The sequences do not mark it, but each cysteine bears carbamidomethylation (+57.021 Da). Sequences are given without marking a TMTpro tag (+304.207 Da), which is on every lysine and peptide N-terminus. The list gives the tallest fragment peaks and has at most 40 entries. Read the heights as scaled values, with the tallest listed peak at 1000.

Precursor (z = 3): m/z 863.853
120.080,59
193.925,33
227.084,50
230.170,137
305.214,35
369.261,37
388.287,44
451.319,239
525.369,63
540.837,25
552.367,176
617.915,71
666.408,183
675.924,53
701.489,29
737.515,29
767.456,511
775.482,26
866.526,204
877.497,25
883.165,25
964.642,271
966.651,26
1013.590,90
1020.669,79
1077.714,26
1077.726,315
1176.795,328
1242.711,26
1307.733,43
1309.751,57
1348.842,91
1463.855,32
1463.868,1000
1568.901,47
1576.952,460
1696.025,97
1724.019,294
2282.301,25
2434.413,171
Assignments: {"y1": 451.319, "y2": 552.367, "y3": 666.408, "y4": 767.456, "y5": 866.526, "y6": 1013.590, "b1": 737.515, "b1²⁺": 369.261, "b3": 964.642, "b4": 1077.726, "b5": 1176.795, "b7": 1348.842, "b8": 1463.868, "b9": 1576.952, "b10": 1724.019, "a10": 1696.025, "immonium F": 120.080, "whole tag": 305.214}
Ranked matches: {"KVQLVGDDLFVTNTK": "99%"}
Chemical formula: C99[13C]21H200N22[15N]6O33
Calculated mass: 2588.5359 Da

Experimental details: Proteins were cut into peptides with trypsin. Measured on Orbitrap Exploris 480. Fragments with a clear isotope pattern were recalculated as singly charged ions.